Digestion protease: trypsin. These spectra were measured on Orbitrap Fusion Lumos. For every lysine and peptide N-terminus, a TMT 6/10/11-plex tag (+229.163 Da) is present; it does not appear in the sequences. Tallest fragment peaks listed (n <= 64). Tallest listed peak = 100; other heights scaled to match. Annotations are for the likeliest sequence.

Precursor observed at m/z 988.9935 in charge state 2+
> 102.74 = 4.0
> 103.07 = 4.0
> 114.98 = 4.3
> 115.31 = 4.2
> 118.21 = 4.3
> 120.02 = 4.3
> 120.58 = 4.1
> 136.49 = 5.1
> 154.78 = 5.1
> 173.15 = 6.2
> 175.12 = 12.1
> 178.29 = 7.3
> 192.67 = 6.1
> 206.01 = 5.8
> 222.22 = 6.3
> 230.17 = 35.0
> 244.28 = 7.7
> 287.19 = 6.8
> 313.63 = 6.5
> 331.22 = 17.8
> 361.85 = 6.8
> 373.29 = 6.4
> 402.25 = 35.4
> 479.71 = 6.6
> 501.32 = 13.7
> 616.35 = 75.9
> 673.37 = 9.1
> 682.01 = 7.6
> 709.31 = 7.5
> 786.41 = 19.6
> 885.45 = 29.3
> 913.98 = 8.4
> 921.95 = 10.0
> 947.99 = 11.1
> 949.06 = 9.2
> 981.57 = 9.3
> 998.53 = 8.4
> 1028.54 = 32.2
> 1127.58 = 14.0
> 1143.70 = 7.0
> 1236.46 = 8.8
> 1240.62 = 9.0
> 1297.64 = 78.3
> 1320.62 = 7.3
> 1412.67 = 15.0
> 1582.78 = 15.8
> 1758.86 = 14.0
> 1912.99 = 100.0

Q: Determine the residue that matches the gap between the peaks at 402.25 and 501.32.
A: The gap equals 99.07 and corresponds to valine (V), which has a residue mass of 99.07.

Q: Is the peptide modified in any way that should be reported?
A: Yes, it bears oxidation on M10.

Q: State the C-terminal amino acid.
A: R (arginine).

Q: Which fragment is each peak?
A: y1 +R (175.12), b1 +T (331.22), b2 +A (402.25), b3 +V (501.32), b4 +D (616.35), b5 +G (673.37), b7 +PD (885.45), b8 +L (998.53), b9 +E (1127.58), y7-CH4SO (786.41), y9-CH4SO (1028.54), y11-CH4SO (1240.62), y12-CH4SO (1297.64), y13-CH4SO (1412.67), whole tag (230.17)

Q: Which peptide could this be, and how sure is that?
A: TAVDGPDLEM(+15.99)LTGQER
ID confidence: 0.99
Runners-up: none found